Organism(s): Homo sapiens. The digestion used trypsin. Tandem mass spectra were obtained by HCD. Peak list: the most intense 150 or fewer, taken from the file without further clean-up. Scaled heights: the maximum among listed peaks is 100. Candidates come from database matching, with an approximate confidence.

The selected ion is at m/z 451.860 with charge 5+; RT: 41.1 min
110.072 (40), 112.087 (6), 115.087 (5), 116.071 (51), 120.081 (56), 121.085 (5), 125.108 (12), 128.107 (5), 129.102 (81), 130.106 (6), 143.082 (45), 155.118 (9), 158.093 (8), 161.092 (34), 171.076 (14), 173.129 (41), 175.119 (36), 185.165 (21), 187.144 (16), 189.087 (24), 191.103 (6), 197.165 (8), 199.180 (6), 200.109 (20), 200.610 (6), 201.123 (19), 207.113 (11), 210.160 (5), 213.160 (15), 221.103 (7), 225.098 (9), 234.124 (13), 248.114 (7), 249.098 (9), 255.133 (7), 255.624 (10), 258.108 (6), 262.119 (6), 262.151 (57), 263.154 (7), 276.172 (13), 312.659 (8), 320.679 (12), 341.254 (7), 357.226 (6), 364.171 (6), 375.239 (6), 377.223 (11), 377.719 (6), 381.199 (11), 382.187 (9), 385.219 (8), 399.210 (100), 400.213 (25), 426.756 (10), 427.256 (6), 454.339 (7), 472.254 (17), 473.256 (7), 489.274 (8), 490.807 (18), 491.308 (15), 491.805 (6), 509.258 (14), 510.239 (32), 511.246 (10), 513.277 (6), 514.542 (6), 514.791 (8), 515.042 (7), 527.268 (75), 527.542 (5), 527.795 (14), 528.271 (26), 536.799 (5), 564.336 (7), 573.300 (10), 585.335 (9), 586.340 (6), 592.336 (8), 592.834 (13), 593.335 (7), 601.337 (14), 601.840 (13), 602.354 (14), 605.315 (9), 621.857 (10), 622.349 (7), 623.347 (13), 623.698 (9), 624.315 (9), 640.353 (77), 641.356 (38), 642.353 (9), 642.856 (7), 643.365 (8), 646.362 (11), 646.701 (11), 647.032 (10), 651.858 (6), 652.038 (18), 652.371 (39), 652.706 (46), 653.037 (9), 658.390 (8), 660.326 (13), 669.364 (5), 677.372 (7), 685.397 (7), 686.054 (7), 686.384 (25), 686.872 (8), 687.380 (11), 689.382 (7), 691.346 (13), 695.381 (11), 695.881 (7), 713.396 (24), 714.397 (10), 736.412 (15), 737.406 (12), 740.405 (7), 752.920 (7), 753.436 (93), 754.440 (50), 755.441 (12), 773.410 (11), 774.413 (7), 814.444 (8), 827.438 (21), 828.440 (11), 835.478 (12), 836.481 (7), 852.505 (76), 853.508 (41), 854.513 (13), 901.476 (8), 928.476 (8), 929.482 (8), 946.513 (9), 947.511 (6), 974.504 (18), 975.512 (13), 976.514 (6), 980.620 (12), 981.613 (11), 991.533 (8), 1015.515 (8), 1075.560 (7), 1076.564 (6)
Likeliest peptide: LSTSIRDLQNFKVLLQHSR (confidence 99%)
Calculated mass: 2254.2546 Da | Matched intensity: 62% | Source protein: ERO1-like protein beta (ERO1B, Q86YB8) | Location: 449-467
Peak identities: 110.072 [imm H]; 112.087 [imm R-NH3]; 120.081 [imm F]; 121.085 [imm F iso1]; 158.093 [y1-NH3]; 161.092 [internal ST-CO]; 171.076 [internal ST-H2O]; 173.129 [a2]; 175.119 [y1]; 185.165 [internal VL-CO]; 189.087 [internal ST]; 191.103 [y3-H2O^2+]; 200.109 [y3^2+]; 200.610 [y3^2+ iso1]; 201.123 [b2]; 213.160 [internal VL]; 225.098 [internal HS]; 234.124 [internal NF-CO]; 255.133 [y4-H2O^2+]; 255.624 [y4-NH3^2+]; 262.119 [internal NF]; 262.151 [y2]; 263.154 [y2 iso1]; 276.172 [internal FK]; 320.679 [y5^2+]; 341.254 [internal KVL]; 357.226 [internal SIR]; 375.239 [internal FKV]; 377.223 [y6^2+]; 381.199 [y3-H2O]; 382.187 [y3-NH3]; 385.219 [internal IRD]; 399.210 [y3]; 400.213 [y3 iso1]; 426.756 [y7^2+]; 427.256 [y7^2+ iso1]; 454.339 [internal KVLL]; 472.254 [internal SIRD]; 473.256 [internal SIRD iso1]; 490.807 [y8^2+]; 491.308 [y8^2+ iso1]; 491.805 [y8^2+ iso2]; 509.258 [y4-H2O]; 510.239 [y4-NH3]; 511.246 [y4-NH3 iso1]; 513.277 [internal RDLQ]; 527.268 [y4]; 528.271 [y4 iso1]; 564.336 [y9^2+]; 585.335 [y14^3+]; 640.353 [y5]; 641.356 [y5 iso1]; 652.038 [y16^3+]; 652.371 [y16^3+ iso1]; 652.706 [y16^3+ iso2]; 653.037 [y16^3+ iso3]; 658.390 [b6]; 736.412 [y6-NH3]; 753.436 [y6]; 754.440 [y6 iso1]; 755.441 [y6 iso2]; 773.410 [b7]; 774.413 [b7 iso1]; 835.478 [y7-NH3]; 836.481 [y7-NH3 iso1]; 852.505 [y7]; 853.508 [y7 iso1]; 854.513 [y7 iso2]